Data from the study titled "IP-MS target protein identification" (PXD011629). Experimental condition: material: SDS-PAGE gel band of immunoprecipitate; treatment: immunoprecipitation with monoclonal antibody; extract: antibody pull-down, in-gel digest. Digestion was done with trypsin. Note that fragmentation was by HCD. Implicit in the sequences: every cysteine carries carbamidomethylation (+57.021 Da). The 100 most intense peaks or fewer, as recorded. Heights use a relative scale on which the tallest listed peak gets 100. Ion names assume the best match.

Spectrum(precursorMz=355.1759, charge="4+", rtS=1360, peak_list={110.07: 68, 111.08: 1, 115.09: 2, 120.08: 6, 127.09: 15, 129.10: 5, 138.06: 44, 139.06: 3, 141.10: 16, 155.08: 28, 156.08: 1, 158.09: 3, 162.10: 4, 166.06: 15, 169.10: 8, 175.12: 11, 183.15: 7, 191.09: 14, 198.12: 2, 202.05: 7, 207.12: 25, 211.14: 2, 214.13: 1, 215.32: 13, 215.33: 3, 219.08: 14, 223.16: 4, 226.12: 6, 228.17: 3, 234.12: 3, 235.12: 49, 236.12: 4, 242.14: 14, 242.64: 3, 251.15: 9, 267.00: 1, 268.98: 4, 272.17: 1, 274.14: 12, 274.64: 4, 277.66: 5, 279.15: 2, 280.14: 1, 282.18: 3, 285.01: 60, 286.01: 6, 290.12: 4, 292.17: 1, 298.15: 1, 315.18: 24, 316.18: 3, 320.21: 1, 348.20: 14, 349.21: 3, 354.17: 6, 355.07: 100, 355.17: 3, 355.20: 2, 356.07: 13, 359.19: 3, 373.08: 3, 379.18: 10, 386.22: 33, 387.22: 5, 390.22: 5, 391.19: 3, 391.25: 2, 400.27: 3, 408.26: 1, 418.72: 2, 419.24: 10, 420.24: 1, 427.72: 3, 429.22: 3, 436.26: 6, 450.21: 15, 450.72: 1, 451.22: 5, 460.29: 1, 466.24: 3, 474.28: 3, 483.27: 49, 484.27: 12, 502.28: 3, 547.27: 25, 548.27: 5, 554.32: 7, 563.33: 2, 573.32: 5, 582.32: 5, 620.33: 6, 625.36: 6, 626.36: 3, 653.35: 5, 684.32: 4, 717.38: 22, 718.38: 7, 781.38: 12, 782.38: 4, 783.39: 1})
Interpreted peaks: immonium H (110.07), y5-CH4SO (483.27), y4-CH4SO (386.22), b2-CH4SO (155.08), y5 (547.27), y3-CH4SO (315.18), y7-CH4SO (717.38), y4 (450.21), b2 (219.08), internal PLH (348.20), a2 (191.09), y5-CH4SO++ (242.14), y5++ (274.14), y7 (781.38), y5-CH4SO isotope (484.27), y1 (175.12), y3 (379.18), internal APLH (419.24), y7-CH4SO isotope (718.38), y6-CH4SO (620.33), b3-CH4SO (226.12), b5-CH4SO (436.26), y5 isotope (548.27), b6-CH4SO (573.32), y4-CH4SO isotope (387.22), internal PLHPH (582.32), y4 isotope (451.22), y5++ isotope (274.64), y7 isotope (782.38), b3 (290.12), y6 (684.32), y1-NH3 (158.09), internal APL (282.18), y3-CH4SO isotope (316.18), y7++ (391.19), internal PLH isotope (349.21), y5-CH4SO++ isotope (242.64), y7-CH4SO++ (359.19), y7 2nd isotope (783.39), immonium H isotope (111.08), internal APLH isotope (420.24)
What it could be:
- AM(ox)APLHPHPAGM(ox)R	0.99
PTMs: oxidation on M2 and oxidation on M12 | Molecular formula: C60H96N20O16S2 | Mass error: -0.7 ppm | Intensity explained: 48% | Backbone bonds with an ion: 8 of 12 | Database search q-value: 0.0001 | Stretches of unproven order: A1-M2, P4-H6, G11-M12